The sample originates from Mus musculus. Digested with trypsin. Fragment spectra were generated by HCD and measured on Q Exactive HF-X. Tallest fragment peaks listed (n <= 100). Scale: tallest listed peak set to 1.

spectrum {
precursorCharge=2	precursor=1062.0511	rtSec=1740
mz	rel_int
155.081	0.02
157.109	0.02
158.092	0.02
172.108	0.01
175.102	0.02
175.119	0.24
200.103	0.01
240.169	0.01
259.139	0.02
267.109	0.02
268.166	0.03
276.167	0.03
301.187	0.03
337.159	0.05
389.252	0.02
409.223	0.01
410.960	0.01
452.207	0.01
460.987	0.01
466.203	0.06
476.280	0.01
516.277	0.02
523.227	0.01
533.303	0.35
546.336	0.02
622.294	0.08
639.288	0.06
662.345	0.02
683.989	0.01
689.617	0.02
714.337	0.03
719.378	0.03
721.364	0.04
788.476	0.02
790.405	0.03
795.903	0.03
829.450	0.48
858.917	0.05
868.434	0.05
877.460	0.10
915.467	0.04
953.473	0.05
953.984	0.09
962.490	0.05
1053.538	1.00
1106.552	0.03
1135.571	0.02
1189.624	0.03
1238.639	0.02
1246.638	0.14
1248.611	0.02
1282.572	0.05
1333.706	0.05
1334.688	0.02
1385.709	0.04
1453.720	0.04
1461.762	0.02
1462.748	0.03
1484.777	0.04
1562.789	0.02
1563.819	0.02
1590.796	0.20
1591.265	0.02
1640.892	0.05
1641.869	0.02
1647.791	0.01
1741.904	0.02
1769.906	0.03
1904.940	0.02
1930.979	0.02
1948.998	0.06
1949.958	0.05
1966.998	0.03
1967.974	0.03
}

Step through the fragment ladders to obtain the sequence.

Precursor record: m/z 1062.0511 | charge 2+ | neutral mass 2122.088 Da.

y fragments, read from the C-terminus, starting with one water and one proton (19.018):
y1 175.119: +156.101 = R
y2 276.167: +101.048 = T
y3 389.252: +113.085 = L/I
y4 476.280: +87.028 = S
y5 533.303: +57.023 = G
y6 662.345: +129.042 = E
y7 790.405: +128.060 = Q
y? 1189.624: +399.219 = residues left unassigned
y? 1246.638: +57.014 = G
Subtract the last y ion from the whole peptide (MH+): 876.46 = residues left unassigned

We read the b series from the N-terminus, starting from a proton (1.007):
b2 200.103: +199.096 = tentatively A + Q, order unknown
b3 337.159: +137.056 = H
b4 466.203: +129.044 = E
b5 523.227: +57.024 = G
b6 622.294: +99.067 = V
b7 721.364: +99.070 = V
b8 877.460: +156.096 = R
b? 1106.552: +229.092 = tentatively Q + T, order unknown
b? 1590.796: +484.244 = residues left unassigned
b? 1948.998: +358.202 = residues left unassigned
From the last b ion to the whole peptide (MH+, less water): 156.09 = R

Between the cleavages of b 1106.552 and y 1189.624, by the precursor mass: 172.07 = tentatively A + T, order unknown
Between the cleavages of b 1106.552 and y 790.405, by the precursor mass: 227.15 = tentatively A + R, or K + V, or L/I + N, or Q + V, order unknown

The steps fix <199.096>HEGVVRG<172.07><227.15>QEGSLTR, where a mass stands for residues that they leave open. L is written for L/I.

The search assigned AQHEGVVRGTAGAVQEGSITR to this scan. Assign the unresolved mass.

AQ weighs 199.096, for the gap of 199.096.
TA weighs 172.085, for the gap of 172.07.
GAV weighs 227.127, for the gap of 227.15.
Its calculated mass is 2122.088 Da, and the precursor gives 2122.088.

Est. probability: 99%
What each peak is: {"y1-H2O": 157.109, "y1-NH3": 158.092, "a2": 172.108, "y1": 175.119, "b2": 200.103, "y2-NH3": 259.139, "int. HE": 267.109, "y2": 276.167, "b3": 337.159, "y3": 389.252, "b4": 466.203, "y4": 476.280, "y5-NH3": 516.277, "b5": 523.227, "y5": 533.303, "b6": 622.294, "y6": 662.345, "b7": 721.364, "y7": 790.405, "b16²⁺": 795.903, "y17²⁺": 829.450, "b18-H2O²⁺": 858.917, "b8": 877.460, "b19-H2O²⁺": 915.467, "y19-NH3²⁺": 953.984, "y19²⁺": 962.490, "parent-NH3²⁺": 1053.538, "b11": 1106.552, "y12": 1189.624, "y13": 1246.638, "b14": 1333.706, "y14-NH3": 1385.709, "b15": 1461.762, "y15-NH3": 1484.777, "b16": 1590.796, "y17-NH3": 1640.892, "b17": 1647.791, "y18-NH3": 1769.906, "b20-H2O": 1930.979, "b20": 1948.998}